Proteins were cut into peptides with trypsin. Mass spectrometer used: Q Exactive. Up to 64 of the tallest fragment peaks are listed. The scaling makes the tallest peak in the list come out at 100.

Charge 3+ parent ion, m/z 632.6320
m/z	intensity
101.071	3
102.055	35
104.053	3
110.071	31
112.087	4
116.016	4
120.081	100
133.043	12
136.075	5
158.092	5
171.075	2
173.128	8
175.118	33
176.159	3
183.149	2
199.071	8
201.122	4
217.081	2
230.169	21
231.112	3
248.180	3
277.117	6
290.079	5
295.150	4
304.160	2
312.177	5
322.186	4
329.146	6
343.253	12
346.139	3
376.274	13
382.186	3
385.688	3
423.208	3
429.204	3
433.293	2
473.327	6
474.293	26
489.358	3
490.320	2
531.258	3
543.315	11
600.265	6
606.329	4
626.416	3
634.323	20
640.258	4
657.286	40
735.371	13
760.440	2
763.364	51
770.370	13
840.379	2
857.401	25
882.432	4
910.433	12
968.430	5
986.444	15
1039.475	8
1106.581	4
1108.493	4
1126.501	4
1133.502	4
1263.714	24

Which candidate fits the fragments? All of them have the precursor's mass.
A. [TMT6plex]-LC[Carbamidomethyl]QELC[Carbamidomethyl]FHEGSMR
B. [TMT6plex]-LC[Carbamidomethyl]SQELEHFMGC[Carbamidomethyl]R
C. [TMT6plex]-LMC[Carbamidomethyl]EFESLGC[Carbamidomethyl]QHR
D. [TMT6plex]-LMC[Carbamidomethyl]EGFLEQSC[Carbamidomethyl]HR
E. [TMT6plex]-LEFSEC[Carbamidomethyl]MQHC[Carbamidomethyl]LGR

Choice C ([TMT6plex]-LMC[Carbamidomethyl]EFESLGC[Carbamidomethyl]QHR). A count of matched b and y ions gives 2 for A, 2 for B, 18 for C, 7 for D and 5 for E.

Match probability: 99%
What each peak is:
- 175.118: y(1)
- 312.177: y(2)
- 600.265: y(4)
- 657.286: y(5)
- 329.146: y(5) 2+
- 770.370: y(6)
- 385.688: y(6) 2+
- 857.401: y(7)
- 429.204: y(7) 2+
- 986.444: y(8)
- 1133.502: y(9)
- 343.253: b(1)
- 474.293: b(2)
- 634.323: b(3)
- 763.364: b(4)
- 910.433: b(5)
- 1039.475: b(6)
- 1126.501: b(7)
- 158.092: y(1)-NH3
- 295.150: y(2)-NH3
- 423.208: y(3)-NH3
- 640.258: y(5)-NH3
- 840.379: y(7)-NH3
- 968.430: y(8)-H2O
- 1108.493: b(7)-H2O
- 606.329: a(3)
- 735.371: a(4)
- 882.432: a(5)
- 173.128: int(SL-CO)
- 199.071: int(ES-H2O)
- 201.122: int(SL)
- 217.081: int(ES)
- 277.117: int(EF)
- 290.079: int(C[Carbamidomethyl]E)
- 101.071: Imm-Q
- 102.055: Imm-E
- 104.053: Imm-M
- 110.071: Imm-H
- 112.087: Imm-R-NH3
- 120.081: Imm-F
- 133.043: Imm-C(cam)
- 230.169: whole tag